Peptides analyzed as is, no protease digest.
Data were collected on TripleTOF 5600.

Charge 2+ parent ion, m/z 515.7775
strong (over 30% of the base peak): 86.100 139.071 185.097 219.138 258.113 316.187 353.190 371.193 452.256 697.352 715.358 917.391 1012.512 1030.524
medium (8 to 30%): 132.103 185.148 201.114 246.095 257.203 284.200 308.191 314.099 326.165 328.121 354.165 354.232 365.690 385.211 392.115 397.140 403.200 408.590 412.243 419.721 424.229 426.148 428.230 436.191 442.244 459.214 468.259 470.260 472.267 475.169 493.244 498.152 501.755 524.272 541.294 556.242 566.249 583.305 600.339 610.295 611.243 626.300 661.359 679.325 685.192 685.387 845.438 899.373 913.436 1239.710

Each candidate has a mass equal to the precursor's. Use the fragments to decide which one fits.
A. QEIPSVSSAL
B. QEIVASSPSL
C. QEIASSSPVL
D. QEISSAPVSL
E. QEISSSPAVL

The peptide is QEIVASSPSL (B).

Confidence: secure
Explained peaks:
316.187,y3
371.193,b3
452.256,b4-H2O
258.113,b2
715.358,b7
219.138,y2
697.352,b7-H2O
132.103,y1
541.294,b5
524.272,b5-NH3
470.260,b4
354.165,b3-NH3
385.211,y4-H2O